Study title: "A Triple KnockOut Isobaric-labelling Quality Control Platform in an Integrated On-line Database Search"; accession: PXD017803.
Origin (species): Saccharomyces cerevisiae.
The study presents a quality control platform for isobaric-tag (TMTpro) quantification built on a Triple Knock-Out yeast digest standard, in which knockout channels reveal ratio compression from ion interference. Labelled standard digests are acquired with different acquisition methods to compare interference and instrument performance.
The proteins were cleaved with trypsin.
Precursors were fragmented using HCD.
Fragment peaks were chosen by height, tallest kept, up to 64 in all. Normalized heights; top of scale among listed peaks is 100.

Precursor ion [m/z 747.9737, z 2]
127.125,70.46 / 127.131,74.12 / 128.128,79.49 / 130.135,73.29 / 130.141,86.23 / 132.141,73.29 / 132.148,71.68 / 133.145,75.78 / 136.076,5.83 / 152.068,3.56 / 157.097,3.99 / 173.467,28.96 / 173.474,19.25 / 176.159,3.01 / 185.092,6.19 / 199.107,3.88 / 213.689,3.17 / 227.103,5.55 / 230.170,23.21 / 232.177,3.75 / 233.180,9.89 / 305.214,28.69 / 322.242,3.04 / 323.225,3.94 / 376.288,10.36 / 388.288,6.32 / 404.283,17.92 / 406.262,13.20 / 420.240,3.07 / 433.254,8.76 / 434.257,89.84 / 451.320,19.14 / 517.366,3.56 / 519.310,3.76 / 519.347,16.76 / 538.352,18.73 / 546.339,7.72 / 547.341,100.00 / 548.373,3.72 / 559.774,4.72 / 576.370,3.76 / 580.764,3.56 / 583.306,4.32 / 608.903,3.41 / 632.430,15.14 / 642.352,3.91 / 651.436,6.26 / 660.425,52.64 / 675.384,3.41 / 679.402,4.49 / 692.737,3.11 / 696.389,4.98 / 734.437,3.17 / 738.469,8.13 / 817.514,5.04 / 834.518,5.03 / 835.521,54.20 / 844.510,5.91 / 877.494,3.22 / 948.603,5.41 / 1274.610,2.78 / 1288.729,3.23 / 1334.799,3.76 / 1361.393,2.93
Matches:
1. (itraq8)-ELIPSISK(itraq8), near certain, 99%
Bond coverage: 7 of 7; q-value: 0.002; Source protein: Mitochondrial-processing peptidase subunit alpha (MAS2, P11914); Order taken from the database: none
Fragment matches: 547.341 = b_2 | 434.257 = b_1 | 835.521 = y_5 | 660.425 = b_3 | 305.214 = cleaved tag | 451.320 = y_1 | 538.352 = y_2 | 519.347 = a_2 | 632.430 = a_3 | 406.262 = a_1 | 738.469 = y_4 | 651.436 = y_3 | 844.510 = b_5 | 948.603 = y_6 | 817.514 = y_5-H2O